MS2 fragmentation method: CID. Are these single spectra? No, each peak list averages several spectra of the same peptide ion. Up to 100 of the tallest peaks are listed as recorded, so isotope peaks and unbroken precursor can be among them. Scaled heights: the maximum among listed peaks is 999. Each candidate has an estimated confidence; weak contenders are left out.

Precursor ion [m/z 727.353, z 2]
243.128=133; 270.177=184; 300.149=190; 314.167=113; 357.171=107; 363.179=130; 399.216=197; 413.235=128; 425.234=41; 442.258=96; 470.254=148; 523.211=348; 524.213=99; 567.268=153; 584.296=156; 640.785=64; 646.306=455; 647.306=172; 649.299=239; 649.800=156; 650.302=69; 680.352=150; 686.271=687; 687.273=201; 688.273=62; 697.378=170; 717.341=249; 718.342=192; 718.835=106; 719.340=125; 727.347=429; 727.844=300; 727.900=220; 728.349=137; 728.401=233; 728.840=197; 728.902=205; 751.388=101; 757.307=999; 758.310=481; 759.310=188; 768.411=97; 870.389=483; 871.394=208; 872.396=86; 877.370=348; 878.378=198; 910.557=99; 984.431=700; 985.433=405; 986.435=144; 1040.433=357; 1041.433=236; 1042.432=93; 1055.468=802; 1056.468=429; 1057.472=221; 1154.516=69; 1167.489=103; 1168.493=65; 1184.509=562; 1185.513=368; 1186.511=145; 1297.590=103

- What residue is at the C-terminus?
  Residue: lysine (K).

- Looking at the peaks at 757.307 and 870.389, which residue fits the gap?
  The gap comes to 113.082. The residue that fits is leucine or isoleucine (L/I), residue mass 113.084.

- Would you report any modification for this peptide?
  Yes, carbamidomethylation on C10.

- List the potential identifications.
  GVIEANLAYC[Carbamidomethyl]SEK
Confidence: 99%

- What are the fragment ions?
  - y6, 757.307
- y9, 1055.468
- y8, 984.431
- y5, 686.271
- y10, 1184.509
- y7, 870.389
- y6 isotope, 758.310
- y9 isotope, 1056.468
- precursor^2, 727.347
- y8 isotope, 985.433
- y10 isotope, 1185.513
- y4, 523.211
- precursor^2 isotope, 727.844
- y11^2, 649.299
- y9 2nd isotope, 1057.472
- y7 isotope, 871.394
- y5 isotope, 687.273
- b4, 399.216
- precursor^2 3rd isotope, 728.840
- y6 2nd isotope, 759.310
- b3, 270.177
- b7, 697.378
- y11^2 isotope, 649.800
- b6, 584.296
- b6-NH3, 567.268
- b7-NH3, 680.352
- b5, 470.254
- y10 2nd isotope, 1186.511
- y8 2nd isotope, 986.435
- precursor^2 2nd isotope, 728.349
- int IE, 243.128
- y3, 363.179
- int VIEA, 413.235
- precursor-NH3^2 isotope, 719.340
- int IEA, 314.167
- precursor-NH3^2, 718.835
- y11, 1297.590
- y10-NH3, 1167.489
- b8-NH3, 751.388
- y4 isotope, 524.213
- b8, 768.411
- a5, 442.258
- y7 2nd isotope, 872.396
- y11^2 2nd isotope, 650.302
- y10-NH3 isotope, 1168.493
- y11-NH3^2, 640.785
- y5 2nd isotope, 688.273

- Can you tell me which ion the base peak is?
  m/z 757.307, ion y6, the last 6 residues (AYCSEK), charge 1+.